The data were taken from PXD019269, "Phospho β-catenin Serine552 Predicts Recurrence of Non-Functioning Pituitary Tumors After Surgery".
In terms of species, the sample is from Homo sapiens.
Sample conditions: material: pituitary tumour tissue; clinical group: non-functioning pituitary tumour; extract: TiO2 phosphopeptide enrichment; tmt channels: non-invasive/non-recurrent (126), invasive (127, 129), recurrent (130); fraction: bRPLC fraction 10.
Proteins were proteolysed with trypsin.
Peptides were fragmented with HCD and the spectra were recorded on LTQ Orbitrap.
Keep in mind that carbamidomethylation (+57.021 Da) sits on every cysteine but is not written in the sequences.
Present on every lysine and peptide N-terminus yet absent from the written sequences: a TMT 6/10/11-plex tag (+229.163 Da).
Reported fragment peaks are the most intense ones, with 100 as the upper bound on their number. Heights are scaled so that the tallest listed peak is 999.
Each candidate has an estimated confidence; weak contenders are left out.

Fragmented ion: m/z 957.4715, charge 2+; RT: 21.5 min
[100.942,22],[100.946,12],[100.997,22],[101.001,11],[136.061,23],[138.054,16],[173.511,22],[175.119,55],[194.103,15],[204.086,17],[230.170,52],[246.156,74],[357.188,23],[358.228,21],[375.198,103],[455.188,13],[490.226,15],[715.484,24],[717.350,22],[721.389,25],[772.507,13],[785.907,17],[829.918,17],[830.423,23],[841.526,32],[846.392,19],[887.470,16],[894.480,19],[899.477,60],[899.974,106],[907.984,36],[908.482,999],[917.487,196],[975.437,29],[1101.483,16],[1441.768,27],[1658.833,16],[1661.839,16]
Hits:
  QKGS[+79.9663]EENLDEAR (0.99)
PTMs: phosphorylation on S4; Calculated mass: 1912.9297 Da; Share of listed intensity explained: 70%; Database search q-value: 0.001; Source protein: Alpha-adducin (ADD1, P35611); Species: Homo sapiens; Observed mass: 1912.928 Da; Order not shown by the fragments: N7-L8
Annotated peaks:
* 175.119 = y1+
* 230.170 = intact tag
* 246.156 = y2+
* 357.188 = y3-H2O+
* 358.228 = b1+
* 375.198 = y3+
* 490.226 = y4+
* 715.484 = b2+
* 717.350 = y6+
* 721.389 = b9-H3PO4++
* 772.507 = b3+
* 785.907 = b10-H3PO4++
* 841.526 = b4-H3PO4+
* 846.392 = y7+
* 908.482 = precursor-H3PO4++
* 975.437 = y8+
* 1101.483 = y10-H3PO4+
* 1441.768 = b9-H3PO4+